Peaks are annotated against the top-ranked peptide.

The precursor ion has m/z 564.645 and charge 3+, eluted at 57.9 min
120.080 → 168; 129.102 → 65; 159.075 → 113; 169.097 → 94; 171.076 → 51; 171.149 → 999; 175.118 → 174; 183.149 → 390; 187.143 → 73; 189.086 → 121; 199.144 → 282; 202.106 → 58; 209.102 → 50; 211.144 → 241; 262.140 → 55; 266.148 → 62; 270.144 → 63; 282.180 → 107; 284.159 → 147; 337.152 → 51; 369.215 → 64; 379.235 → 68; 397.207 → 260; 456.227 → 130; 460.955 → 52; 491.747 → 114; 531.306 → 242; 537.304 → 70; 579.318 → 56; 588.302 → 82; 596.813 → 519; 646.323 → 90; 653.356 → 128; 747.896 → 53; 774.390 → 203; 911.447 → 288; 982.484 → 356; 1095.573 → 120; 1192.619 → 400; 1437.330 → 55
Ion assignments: y1 175.12, y5 774.39, y6 911.45, y6^2+ 456.23, y7 982.48, y7^2+ 491.75, y8 1095.57, y9 1192.62, y9^2+ 596.81, y10^2+ 653.36, b2 199.14, y9-NH3^2+ 588.30, b4-H2O 369.22, a2 171.15, ST-H2O internal 171.08, LP-CO internal 183.15, ST internal 189.09, AH internal 209.10, LP internal 211.14, PIA internal 282.18
Candidate: VVSTLPIAHQD(+57.02)WLR, very low
Neutral mass: 1690.913 Da

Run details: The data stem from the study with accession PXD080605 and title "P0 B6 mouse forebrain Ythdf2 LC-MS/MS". Forebrain lysate co-immunoprecipitated with Ythdf2 antibody or IgG on Protein A/G Dynabeads; SDS-PAGE, in-gel reduction, alkylation and trypsin/Lys-C digestion; C18 cleanup; nanoLC (PepMap C18, 50 cm) on a Q Exactive Plus. Experimental condition: organism: Mus musculus; strain: C57BL/6; material: forebrain; time: postnatal day 0; genotype: wild type; treatment: IgG control pull-down; extract: co-immunoprecipitation, in-gel digest. Enzyme used for proteolysis: trypsin. Spectra were acquired by HCD fragmentation; the instrument was Q Exactive Plus.